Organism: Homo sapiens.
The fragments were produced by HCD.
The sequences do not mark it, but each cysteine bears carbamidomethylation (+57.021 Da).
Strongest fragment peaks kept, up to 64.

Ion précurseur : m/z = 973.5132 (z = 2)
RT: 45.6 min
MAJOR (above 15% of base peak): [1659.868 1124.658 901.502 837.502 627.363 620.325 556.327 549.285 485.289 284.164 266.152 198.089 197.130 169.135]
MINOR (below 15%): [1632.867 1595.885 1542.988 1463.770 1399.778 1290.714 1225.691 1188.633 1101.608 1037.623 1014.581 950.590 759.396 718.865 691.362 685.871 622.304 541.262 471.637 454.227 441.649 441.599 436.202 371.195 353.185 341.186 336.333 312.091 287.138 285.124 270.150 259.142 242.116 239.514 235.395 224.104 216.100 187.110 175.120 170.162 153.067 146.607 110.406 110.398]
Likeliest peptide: GSAAPVSSTSSLPLAALNM(ox)R
Est. probability: 99%
Mass error: +9.2 ppm
Matched intensity: 67%
Source protein: Myeloid differentiation primary response protein MyD88 (MYD88, Q99836)
Residues: 9-28
Measured neutral mass: 1945.012 Da
Order not shown by the fragments: G1-A3, P5-V6, S7-S10, P13-L14, N18-M19
Assignments:
m/z 837.502: y8-CH4SO
m/z 901.502: y8
m/z 198.089: b3-H2O
m/z 284.164: internal PVS
m/z 1124.658: y11-CH4SO
m/z 549.285: y4
m/z 556.327: y5-CH4SO
m/z 620.325: y5
m/z 266.152: internal PVS-H2O
m/z 627.363: y6-CH4SO
m/z 485.289: y4-CH4SO
m/z 1101.608: y10
m/z 950.590: y9-CH4SO
m/z 1014.581: y9
m/z 1037.623: y10-CH4SO
m/z 691.362: y6
m/z 216.100: b3
m/z 1463.770: y14
m/z 436.202: y3
m/z 1595.885: y16-CH4SO
m/z 371.195: internal PVSS
m/z 287.138: b4
m/z 175.120: y1
m/z 259.142: a4